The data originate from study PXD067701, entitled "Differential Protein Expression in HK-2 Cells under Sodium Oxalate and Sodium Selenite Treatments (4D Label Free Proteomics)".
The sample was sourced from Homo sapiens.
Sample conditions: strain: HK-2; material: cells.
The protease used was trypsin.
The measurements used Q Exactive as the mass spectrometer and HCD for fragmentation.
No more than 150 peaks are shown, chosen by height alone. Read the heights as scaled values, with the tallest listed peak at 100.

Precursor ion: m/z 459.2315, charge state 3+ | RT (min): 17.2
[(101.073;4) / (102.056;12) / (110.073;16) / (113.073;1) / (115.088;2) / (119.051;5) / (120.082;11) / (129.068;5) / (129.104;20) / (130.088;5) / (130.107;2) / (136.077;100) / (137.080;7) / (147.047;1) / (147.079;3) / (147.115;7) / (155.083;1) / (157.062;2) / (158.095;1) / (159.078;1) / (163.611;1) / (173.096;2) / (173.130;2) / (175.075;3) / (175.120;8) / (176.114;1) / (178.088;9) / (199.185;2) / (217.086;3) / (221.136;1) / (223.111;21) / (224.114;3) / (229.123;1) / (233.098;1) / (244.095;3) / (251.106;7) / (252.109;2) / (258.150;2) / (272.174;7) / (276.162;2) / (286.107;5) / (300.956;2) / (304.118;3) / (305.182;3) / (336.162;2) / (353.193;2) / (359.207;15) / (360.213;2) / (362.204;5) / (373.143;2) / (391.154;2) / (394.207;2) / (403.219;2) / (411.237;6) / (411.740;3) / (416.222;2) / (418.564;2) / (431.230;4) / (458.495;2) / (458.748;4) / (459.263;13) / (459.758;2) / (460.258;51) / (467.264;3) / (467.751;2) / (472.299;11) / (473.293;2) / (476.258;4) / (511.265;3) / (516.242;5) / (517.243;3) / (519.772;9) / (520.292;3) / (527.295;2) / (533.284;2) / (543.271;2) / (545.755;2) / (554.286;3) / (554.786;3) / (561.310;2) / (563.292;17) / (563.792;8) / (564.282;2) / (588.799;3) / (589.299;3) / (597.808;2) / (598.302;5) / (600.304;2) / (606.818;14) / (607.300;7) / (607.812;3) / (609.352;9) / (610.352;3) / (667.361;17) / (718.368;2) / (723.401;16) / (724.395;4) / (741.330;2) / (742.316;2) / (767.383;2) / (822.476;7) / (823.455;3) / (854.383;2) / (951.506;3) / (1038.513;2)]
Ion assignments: 175.120 y1 +R | 272.174 y2 +P | 359.207 y3 +S | 472.299 y4 +L | 609.352 y5 +H | 305.182 y5^2 | 723.401 y6 +N | 362.204 y6^2 | 822.476 y7 +V | 951.506 y8 +E | 476.258 y8^2 | 519.772 y9^2 +S | 563.292 y10^2 +S | 606.818 y11^2 +S | 251.106 b2 +YS | 158.095 y1-NH3 | 353.193 y6-H2O^2 | 403.219 y7-NH3^2 | 467.751 y8-NH3^2 | 511.265 y9-NH3^2 | 554.286 y10-H2O^2 | 597.808 y11-H2O^2 | 598.302 y11-NH3^2 | 233.098 b2-H2O | 223.111 a2 | 147.079 internal SS-CO | 157.062 internal SS-H2O | 175.075 internal SS | 217.086 internal SE | 229.123 internal EV | 252.109 internal NH | 286.107 internal SSE-H2O | 304.118 internal SSE | 102.056 imm E | 110.073 imm H | 136.077 imm Y | 137.080 imm Y 13C | 224.114 a2 13C | 360.213 y3 13C | 554.786 y10-H2O^2 13C | 563.792 y10^2 13C | 610.352 y5 13C
Possible peptides:
1. YSSSEVNHLSPR (99%)
Chemical formula: C58H90N18O21; Calculated mass: 1374.6528 Da; Matched intensity: 56%; Bond coverage: 11 of 11; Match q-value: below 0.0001; From protein: Discoidin, CUB and LCCL domain-containing protein 2 (DCBLD2, Q96PD2); Taxon: Homo sapiens; Observed mass: 1374.673 Da